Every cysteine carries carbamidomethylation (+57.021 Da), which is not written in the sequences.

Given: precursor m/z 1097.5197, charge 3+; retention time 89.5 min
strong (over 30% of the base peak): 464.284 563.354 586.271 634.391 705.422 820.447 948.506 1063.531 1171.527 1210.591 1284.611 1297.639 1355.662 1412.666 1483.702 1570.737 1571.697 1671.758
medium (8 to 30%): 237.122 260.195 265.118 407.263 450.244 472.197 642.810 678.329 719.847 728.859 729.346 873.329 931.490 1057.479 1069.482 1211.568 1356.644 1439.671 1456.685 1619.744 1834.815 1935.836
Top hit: KSPHSLYDENLATYTSADSFDQDAAVGFIK
Estimated probability: 0.99
Not ruled out: n/a
Calculated mass: 3289.5415 Da
Mass error: -1.3 ppm
Explained intensity: 91%
Backbone bonds with an ion: 21 of 29
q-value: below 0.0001
From protein: Argininosuccinate synthase (argG, Q8CWZ0)
Protein's organism: Streptococcus mutans
Precursor neutral mass: 3289.537 Da
Residues whose order the peaks leave open: K1-H4, S5-E9, I29-K30
Fragment matches:
237.122: internal TY-CO
260.195: y2
265.118: internal TY
407.263: y3
450.244: b4
464.284: y4
472.197: internal DENL
563.354: y5
586.271: b10 2+
634.391: y6
642.810: b11 2+
678.329: b12 2+
705.422: y7
719.847: b13-H2O 2+
728.859: b13 2+
820.447: y8
931.490: y9-NH3
948.506: y9
1057.479: b9
1063.531: y10
1171.527: b10
1210.591: y11
1284.611: b11
1297.639: y12
1355.662: b12
1412.666: y13
1439.671: b13-NH3
1456.685: b13
1483.702: y14
1570.737: y15
1619.744: b14
1671.758: y16
1834.815: y17

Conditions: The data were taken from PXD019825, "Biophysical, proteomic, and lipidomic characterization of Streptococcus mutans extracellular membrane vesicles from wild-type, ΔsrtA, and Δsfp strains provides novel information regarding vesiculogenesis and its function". The biological source of the sample is Streptococcus mutans serotype C. Sample details: material: cytoplasmic membrane; medium: Terleckyj defined medium; genotype: srtA deletion. The protease used was trypsin. Measured on Q Exactive HF.